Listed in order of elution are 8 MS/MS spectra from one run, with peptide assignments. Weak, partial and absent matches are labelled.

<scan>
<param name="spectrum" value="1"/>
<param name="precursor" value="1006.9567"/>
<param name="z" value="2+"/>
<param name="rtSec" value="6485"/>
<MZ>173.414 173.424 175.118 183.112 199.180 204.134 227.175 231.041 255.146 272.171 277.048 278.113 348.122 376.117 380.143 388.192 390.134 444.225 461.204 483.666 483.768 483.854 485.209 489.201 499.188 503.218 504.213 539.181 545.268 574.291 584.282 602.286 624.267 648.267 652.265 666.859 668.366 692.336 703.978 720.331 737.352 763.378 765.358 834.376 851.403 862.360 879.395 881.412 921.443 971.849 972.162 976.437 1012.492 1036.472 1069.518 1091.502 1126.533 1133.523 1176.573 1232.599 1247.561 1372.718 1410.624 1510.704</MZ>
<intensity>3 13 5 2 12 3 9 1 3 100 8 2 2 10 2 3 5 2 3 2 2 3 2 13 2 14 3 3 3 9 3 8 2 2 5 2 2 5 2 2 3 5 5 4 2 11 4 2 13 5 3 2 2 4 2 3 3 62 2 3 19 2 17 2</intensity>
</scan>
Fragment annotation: [(175.118, "y1+ +R"), (272.171, "y2+ +P"), (444.225, "y4+ +GD"), (545.268, "y5+ +T"), (692.336, "y6+ +F"), (763.378, "y7+ +A"), (921.443, "y9+ +GT"), (1036.472, "y10+ +D"), (1133.523, "y11+ +P"), (1247.561, "y12+ +N"), (1410.624, "y13+ +Y"), (227.175, "b2+ +LI"), (388.192, "b3+ +C[+58.0055]"), (503.218, "b4+ +D"), (602.286, "b5+ +V"), (765.358, "b6+ +Y"), (879.395, "b7+ +N"), (976.437, "b8+ +P"), (255.146, "y2-NH3+"), (485.209, "b4-H2O+"), (584.282, "b5-H2O+"), (862.360, "b7-NH3+"), (199.180, "a2+"), (574.291, "a5+"), (737.352, "a6+"), (851.403, "a7+"), (277.048, "int. C[+58.0055]D"), (278.113, "int. YN"), (376.117, "int. C[+58.0055]DV"), (390.134, "int. IC[+58.0055]D"), (489.201, "int. IC[+58.0055]DV"), (539.181, "int. C[+58.0055]DVY")]
Top candidate: LIC[+58.0055]DVYNPDGTAFTGDPR at M+1 0.90
Source protein: Glutamine synthetase (glnA, A0A3E2VRK0)
Protein's organism: Enterocloster citroniae

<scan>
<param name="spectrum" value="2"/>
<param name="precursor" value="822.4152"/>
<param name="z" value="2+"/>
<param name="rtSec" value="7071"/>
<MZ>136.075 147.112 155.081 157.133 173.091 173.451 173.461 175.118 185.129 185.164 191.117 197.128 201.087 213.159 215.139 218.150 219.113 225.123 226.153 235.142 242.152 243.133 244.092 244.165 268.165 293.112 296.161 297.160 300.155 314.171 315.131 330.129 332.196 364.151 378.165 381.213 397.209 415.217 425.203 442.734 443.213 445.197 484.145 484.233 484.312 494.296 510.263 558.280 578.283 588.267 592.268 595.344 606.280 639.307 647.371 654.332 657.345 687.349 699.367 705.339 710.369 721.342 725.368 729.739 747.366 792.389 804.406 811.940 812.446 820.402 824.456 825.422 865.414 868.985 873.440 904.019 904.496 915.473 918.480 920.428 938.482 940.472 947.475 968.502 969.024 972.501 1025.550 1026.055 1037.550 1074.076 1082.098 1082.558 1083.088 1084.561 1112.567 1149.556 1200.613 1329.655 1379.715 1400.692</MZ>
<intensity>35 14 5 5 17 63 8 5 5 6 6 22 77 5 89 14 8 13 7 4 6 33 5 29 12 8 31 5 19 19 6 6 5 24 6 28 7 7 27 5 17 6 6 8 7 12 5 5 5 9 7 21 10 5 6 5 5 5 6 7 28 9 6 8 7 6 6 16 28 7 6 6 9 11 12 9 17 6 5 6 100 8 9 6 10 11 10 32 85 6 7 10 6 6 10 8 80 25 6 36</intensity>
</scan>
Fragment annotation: [(147.112, "y1+ +K"), (218.150, "y2+ +A"), (381.213, "y3+ +Y"), (494.296, "y4+ +L"), (595.344, "y5+ +T"), (710.369, "y6+ +D"), (938.482, "y8+ +DL"), (1037.550, "y9+ +V"), (1200.613, "y10+ +Y"), (1329.655, "y11+ +E"), (1400.692, "y12+ +A"), (243.133, "b2+ +EI"), (314.171, "b3+ +A"), (443.213, "b4+ +E"), (606.280, "b5+ +Y"), (705.339, "b6+ +V"), (225.123, "b2-H2O+"), (296.161, "b3-H2O+"), (425.203, "b4-H2O+"), (588.267, "b5-H2O+"), (215.139, "a2+"), (415.217, "a4+"), (578.283, "a5+"), (157.133, "int. IA-CO"), (173.091, "int. AE-CO"), (185.129, "int. IA"), (201.087, "int. AE"), (293.112, "int. EY"), (364.151, "int. AEY"), (378.165, "int. YVD"), (136.075, "Y immonium")]
Top candidate: EIAEYVDLDTLYAK at M+1 0.99
Source protein: D-2-hydroxyacid dehydrogenase (ABID13_002832, A0A3E2VS58)
Protein's organism: Enterocloster citroniae

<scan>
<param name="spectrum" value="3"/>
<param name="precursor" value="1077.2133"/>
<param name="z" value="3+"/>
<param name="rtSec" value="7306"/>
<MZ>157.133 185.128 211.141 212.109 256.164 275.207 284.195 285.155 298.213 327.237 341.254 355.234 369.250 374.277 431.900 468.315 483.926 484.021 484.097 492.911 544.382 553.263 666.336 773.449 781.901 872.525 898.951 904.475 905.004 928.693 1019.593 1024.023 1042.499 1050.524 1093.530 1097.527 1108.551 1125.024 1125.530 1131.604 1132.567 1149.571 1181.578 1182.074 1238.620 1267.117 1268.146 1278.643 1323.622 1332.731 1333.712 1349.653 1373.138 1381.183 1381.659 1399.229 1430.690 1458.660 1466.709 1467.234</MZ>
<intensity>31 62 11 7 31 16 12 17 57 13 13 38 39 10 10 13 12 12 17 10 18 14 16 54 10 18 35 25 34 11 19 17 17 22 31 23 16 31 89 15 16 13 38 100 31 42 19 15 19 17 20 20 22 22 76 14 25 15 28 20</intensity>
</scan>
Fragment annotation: [(275.207, "y2+ +KK"), (374.277, "y3+ +V"), (544.382, "y5+ +GI"), (773.449, "y8+ +GGD"), (872.525, "y9+ +V"), (1019.593, "y10+ +F"), (1332.731, "y13+ +GQQ"), (1125.024, "y20++"), (1181.578, "y21++ +L"), (1323.622, "y24++ +NGI"), (1381.183, "y25++ +D"), (1430.690, "y26++ +V"), (185.128, "b2+ +IA"), (298.213, "b3+ +L"), (369.250, "b4+ +A"), (468.315, "b5+ +V"), (1149.571, "y21-CH4SO++"), (157.133, "a2+"), (341.254, "a4+"), (256.164, "int. ALA"), (284.195, "int. LAV"), (285.155, "int. NGI"), (355.234, "int. ALAV"), (1125.530, "y20++ isotope"), (1182.074, "y21++ isotope")]
Top candidate: IALAVDNGILGYEM(ox)YQEGQQFVGGDGIVKK at M+1 0.45; alternatively IALAVDNGILGYEM(ox)YQEGQQ(deam)FVGGDGIVKK 0.15; alternatively IALAVDNGILGYEM(ox)YQEGQ(deam)QFVGGDGIVKK 0.10; alternatively IALAVDNGILGYEM(ox)YQ(deam)EGQQFVGGDGIVKK 0.10; alternatively something else 0.20
Either deamidation, or the instrument picked a heavier isotope.
Source protein: UPF0597 protein ABID13_002835 (ABID13_002835, A0A3E2VS49)
Protein's organism: Enterocloster citroniae

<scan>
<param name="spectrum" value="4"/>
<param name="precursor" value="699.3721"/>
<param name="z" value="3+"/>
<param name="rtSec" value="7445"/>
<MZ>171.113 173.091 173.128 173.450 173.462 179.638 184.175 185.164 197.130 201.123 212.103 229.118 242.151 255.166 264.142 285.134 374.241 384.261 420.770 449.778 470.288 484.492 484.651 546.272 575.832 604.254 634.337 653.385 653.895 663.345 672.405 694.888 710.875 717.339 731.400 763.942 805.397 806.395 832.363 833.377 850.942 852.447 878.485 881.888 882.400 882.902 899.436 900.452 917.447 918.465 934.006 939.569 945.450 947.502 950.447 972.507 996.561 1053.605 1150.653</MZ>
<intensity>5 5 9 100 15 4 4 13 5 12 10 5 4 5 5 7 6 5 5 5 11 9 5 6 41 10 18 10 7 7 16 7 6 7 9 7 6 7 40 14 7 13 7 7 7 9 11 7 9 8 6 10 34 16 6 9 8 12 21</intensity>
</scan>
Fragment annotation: [(374.241, "y3+ +LNK"), (672.405, "y6+ +GIQ"), (939.569, "y9+ +PGL"), (470.288, "y9++"), (1053.605, "y11+ +GG"), (1150.653, "y12+ +P"), (575.832, "y12++"), (285.134, "b2+ +FH"), (604.254, "b5+ +DGF"), (717.339, "b6+ +I"), (832.363, "b7+ +D"), (945.450, "b8+ +I"), (212.103, "int. PGG")]
Top candidate: FHDGFIDIPGGPGLGIQLNK at M+1 0.90

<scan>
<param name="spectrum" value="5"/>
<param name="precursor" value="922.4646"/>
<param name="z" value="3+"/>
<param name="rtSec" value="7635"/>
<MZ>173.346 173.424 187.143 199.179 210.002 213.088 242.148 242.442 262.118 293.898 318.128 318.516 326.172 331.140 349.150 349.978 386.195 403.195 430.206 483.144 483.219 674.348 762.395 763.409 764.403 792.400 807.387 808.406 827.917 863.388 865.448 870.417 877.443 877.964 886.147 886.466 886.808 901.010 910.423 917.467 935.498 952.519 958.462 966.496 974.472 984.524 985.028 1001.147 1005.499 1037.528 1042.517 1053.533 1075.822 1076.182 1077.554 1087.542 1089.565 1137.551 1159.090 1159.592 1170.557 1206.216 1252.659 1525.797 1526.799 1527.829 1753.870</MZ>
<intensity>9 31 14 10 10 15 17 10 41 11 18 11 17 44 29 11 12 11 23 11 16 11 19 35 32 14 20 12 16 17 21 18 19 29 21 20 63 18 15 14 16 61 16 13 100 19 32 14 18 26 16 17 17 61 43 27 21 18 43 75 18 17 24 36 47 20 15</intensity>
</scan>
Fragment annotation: [(762.395, "y6+"), (974.472, "y8+ +PD"), (1087.542, "y9+ +L"), (1525.797, "y13+"), (763.409, "y13++"), (827.917, "y14++ +E"), (984.524, "y17++ +TLV"), (1077.554, "y19++ +GE"), (1159.090, "y20++ +Y"), (262.118, "b2+ +FN"), (349.150, "b3+ +S"), (331.140, "b3-H2O+"), (430.206, "b4-H2O+"), (326.172, "int. VEP"), (985.028, "y17++ isotope"), (1159.592, "y20++ isotope"), (1526.799, "y13+ isotope")]
Top candidate: FNSVYGETLVEPDILLPDNKAC[+58.0055]LR at M+1 0.90

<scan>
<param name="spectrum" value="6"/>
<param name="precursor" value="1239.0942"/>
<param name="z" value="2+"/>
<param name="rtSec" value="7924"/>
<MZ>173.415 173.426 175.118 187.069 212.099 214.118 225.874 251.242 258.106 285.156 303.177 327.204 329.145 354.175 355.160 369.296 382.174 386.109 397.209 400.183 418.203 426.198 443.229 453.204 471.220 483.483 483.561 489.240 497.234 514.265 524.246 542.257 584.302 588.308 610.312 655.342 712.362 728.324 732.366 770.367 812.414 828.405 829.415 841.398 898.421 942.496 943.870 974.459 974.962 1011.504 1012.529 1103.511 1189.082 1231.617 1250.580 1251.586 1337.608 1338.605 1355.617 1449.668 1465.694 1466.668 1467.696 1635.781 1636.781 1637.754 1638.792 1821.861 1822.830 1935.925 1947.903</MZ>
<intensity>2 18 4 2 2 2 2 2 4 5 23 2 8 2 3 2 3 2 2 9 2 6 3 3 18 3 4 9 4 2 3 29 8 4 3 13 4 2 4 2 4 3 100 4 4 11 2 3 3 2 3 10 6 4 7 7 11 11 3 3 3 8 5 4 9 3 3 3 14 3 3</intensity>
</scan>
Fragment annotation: [(175.118, "y1+ +R"), (303.177, "y2+ +Q"), (418.203, "y3+ +D"), (489.240, "y4+ +A"), (588.308, "y5+ +V"), (732.366, "y7+ +GS"), (829.415, "y8+ +P"), (942.496, "y9+ +I"), (1103.511, "y10+ +C[+58.0055]"), (1250.580, "y11+ +F"), (1337.608, "y12+ +S"), (1635.781, "y15+ +GLQ"), (1821.861, "y17+ +GE"), (258.106, "b3+ +AAD"), (329.145, "b4+ +A"), (400.183, "b5+ +A"), (471.220, "b6+ +A"), (542.257, "b7+ +A"), (655.342, "b8+ +I"), (712.362, "b9+ +G"), (841.398, "b10+ +E"), (898.421, "b11+ +G"), (1011.504, "b12+ +L"), (382.174, "b5-H2O+"), (453.204, "b6-H2O+"), (524.246, "b7-H2O+"), (514.265, "a7+"), (187.069, "int. AD"), (214.118, "int. AAA"), (285.156, "int. AAAA"), (327.204, "int. AAAI"), (1251.586, "y11+ isotope"), (1338.605, "y12+ isotope"), (1636.781, "y15+ isotope")]
Top candidate: AADAAAAIGEGLQSFC[+58.0055]IPGSVADQR at M+1 0.90

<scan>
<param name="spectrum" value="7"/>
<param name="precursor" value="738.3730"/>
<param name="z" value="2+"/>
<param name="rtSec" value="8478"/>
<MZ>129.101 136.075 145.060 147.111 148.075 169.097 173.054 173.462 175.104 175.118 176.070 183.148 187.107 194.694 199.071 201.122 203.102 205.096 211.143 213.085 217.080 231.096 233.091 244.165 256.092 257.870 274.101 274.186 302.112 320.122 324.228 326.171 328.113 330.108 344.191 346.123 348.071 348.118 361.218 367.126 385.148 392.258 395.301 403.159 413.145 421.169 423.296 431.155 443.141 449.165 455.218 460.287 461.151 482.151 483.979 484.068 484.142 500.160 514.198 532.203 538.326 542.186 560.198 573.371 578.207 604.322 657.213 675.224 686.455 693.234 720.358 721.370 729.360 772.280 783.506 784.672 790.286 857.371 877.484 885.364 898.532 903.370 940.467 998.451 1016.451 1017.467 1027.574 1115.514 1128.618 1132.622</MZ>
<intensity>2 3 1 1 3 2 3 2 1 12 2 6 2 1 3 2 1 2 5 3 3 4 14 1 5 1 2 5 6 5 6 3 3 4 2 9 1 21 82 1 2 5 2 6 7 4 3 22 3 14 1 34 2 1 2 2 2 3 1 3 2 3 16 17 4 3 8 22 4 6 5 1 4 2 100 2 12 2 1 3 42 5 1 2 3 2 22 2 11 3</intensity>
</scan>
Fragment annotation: [(175.118, "y1+ +R"), (274.186, "y2+ +V"), (361.218, "y3+ +S"), (460.287, "y4+ +V"), (573.371, "y5+ +L"), (686.455, "y6+ +L"), (783.506, "y7+ +P"), (392.258, "y7++"), (898.532, "y8+ +D"), (1027.574, "y9+ +E"), (1128.618, "y10+ +T"), (176.070, "b1+ +(fo)-F"), (233.091, "b2+ +G"), (348.118, "b3+ +D"), (449.165, "b4+ +T"), (578.207, "b5+ +E"), (693.234, "b6+ +D"), (790.286, "b7+ +P"), (903.370, "b8+ +L"), (1016.451, "b9+ +L"), (1115.514, "b10+ +V"), (344.191, "y3-NH3+"), (330.108, "b3-H2O+"), (431.155, "b4-H2O+"), (560.198, "b5-H2O+"), (675.224, "b6-H2O+"), (772.280, "b7-H2O+"), (885.364, "b8-H2O+"), (998.451, "b9-H2O+"), (148.075, "a1+"), (205.096, "a2+"), (320.122, "a3+"), (421.169, "a4+"), (729.360, "precursor-H2O++"), (145.060, "int. GD-CO"), (169.097, "int. VS-H2O"), (173.054, "int. GD"), (183.148, "int. PL-CO"), (187.107, "int. VS"), (199.071, "int. DT-H2O"), (203.102, "int. TE-CO"), (211.143, "int. PL"), (213.085, "int. DP"), (217.080, "int. DT"), (231.096, "int. TE"), (256.092, "int. GDT-H2O"), (274.101, "int. GDT"), (324.228, "int. PLL"), (326.171, "int. DPL"), (328.113, "int. DTE-H2O"), (346.123, "int. DTE"), (423.296, "int. PLLV"), (461.151, "int. DTED")]
Top candidate: (fo)-FGDTEDPLLVSVR 0.85; alternatively something else 0.15
Precursor mass error: +0.7 ppm

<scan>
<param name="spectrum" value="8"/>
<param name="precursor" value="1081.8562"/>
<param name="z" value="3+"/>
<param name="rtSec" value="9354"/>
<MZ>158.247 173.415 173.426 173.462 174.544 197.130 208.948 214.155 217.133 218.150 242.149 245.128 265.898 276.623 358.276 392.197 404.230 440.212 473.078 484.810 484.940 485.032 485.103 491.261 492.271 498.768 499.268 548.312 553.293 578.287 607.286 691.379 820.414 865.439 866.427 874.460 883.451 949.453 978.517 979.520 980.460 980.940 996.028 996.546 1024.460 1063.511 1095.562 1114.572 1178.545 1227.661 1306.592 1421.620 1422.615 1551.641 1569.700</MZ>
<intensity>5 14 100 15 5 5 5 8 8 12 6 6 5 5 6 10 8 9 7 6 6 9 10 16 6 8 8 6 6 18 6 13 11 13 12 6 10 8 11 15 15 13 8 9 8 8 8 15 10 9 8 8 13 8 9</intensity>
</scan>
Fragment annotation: [(218.150, "y2+ +AK"), (404.230, "y3+ +W"), (491.261, "y4+ +S"), (578.287, "y5+ +S"), (691.379, "y6+ +L"), (820.414, "y7+ +E"), (949.453, "y8+ +E"), (1063.511, "y9+ +N"), (1306.592, "y11+ +EN"), (1421.620, "y12+ +D"), (980.460, "y16++"), (242.149, "b2+ +QL"), (883.451, "b8+"), (996.546, "b9+ +I"), (1551.641, "y13-NH3+"), (865.439, "b8-H2O+"), (866.427, "b8-NH3+"), (978.517, "b9-H2O+"), (979.520, "b9-NH3+"), (214.155, "a2+"), (392.197, "int. PFF"), (440.212, "int. PDNL"), (1422.615, "y12+ isotope")]
Top candidate: QLTTPDNLIVTSPFFFDENNEELSSWAK at M+1 0.95
Source protein: ABC transporter substrate-binding protein (WMQ36_19640, A0ABV1DDF7)
Protein's organism: Enterocloster hominis

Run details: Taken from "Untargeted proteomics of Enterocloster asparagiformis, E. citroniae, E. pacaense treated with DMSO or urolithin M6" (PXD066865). Study of urolithin metabolism by gut Enterocloster species. Cultures of E. asparagiformis, E. citroniae and E. pacaense were treated with urolithin M6 or DMSO vehicle, and untargeted proteomics was used to find proteins induced by the urolithin, leading to a 10-hydroxy urolithin dehydroxylase operon (uxd). Experimental condition: material: cell lysate; treatment: vehicle (DMSO); time: 4 h. Proteins were subjected to digestion with trypsin. Tandem mass spectra were obtained on Orbitrap Fusion.